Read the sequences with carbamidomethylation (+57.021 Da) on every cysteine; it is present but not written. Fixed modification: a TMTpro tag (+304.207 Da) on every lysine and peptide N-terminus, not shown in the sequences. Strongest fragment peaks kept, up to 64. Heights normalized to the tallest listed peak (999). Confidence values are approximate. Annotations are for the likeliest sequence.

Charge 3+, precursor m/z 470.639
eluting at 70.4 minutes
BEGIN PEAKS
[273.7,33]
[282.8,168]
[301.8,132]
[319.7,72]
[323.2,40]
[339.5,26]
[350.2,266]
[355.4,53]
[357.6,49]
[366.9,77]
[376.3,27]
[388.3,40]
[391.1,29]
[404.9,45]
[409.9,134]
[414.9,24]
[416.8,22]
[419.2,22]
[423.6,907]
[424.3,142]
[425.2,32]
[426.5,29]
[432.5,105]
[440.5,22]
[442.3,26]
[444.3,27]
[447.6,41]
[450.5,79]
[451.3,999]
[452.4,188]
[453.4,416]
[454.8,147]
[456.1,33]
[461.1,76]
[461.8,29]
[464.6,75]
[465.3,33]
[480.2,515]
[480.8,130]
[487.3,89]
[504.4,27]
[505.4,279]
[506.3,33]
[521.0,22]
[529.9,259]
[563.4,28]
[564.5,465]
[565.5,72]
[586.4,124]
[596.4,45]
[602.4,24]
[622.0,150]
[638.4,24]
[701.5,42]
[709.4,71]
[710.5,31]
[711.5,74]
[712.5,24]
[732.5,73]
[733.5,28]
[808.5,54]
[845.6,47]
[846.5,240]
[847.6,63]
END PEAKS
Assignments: y1 451.3 | b5++ 423.6 | b6++ 480.2 | y2 564.5 | y5++ 453.4 | b2 505.4 | b5 846.5 | y1 isotope 452.4 | y2++ 282.8 | b2-H2O 487.3 | y2 isotope 565.5 | b5 isotope 847.6 | b2 isotope 506.3
Putative peptide: TVNNLLK
Match confidence: uncertain, 60%
Other contenders: nothing close

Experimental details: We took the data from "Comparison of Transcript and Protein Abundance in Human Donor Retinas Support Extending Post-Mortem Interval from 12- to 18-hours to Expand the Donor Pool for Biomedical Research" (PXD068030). The sample under study is from Homo sapiens. The sample: material: retina (macular punch inferior to fovea); mixed in multiplex: post-mortem interval 12 h and 18 h, 7 donors; fraction: high pH fraction 40% acetonitrile. Digest: trypsin. Acquisition: CID on Orbitrap Eclipse. Fragments were measured at unit resolution, so match them within 0.5 m/z.